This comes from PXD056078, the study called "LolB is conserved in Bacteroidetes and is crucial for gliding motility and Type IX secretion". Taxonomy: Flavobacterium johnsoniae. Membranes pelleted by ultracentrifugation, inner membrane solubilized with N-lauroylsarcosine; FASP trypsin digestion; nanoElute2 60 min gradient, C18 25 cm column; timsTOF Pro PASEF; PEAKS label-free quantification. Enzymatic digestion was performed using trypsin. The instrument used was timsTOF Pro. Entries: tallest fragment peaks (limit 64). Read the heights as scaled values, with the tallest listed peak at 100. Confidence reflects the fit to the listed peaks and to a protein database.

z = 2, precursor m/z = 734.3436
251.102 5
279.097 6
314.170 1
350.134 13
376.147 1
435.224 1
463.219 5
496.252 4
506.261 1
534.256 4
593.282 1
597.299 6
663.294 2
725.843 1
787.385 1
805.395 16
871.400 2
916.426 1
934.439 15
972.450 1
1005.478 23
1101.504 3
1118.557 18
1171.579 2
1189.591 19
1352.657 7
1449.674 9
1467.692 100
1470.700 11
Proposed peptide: DYALAEAHTTYGR
Reliability: high, 99%
Competing matches: none found
Chemical formula: C64H94N18O22; Mass error: -4.3 ppm; From protein: Small ribosomal subunit protein uS3 (rpsC, A5FMZ4); Neutral mass: 1466.673 Da; Specificity: one end was not made by the enzyme; Stretches of unproven order: A7-H8, T10-R13
Fragment assignments:
* 1467.692 = precursor
* 1005.478 = y9
* 1189.591 = y11
* 1118.557 = y10
* 805.395 = y7
* 934.439 = y8
* 350.134 = b3
* 1352.657 = y12
* 597.299 = y5
* 279.097 = b2
* 251.102 = a2
* 463.219 = b4
* 534.256 = b5
* 496.252 = y4
* 663.294 = b6
* 871.400 = b8
* 1171.579 = y11-H2O
* 916.426 = y8-H2O
* 435.224 = a4
* 506.261 = a5
* 787.385 = y7-H2O
* 972.450 = b9
* 314.170 = internal-LAE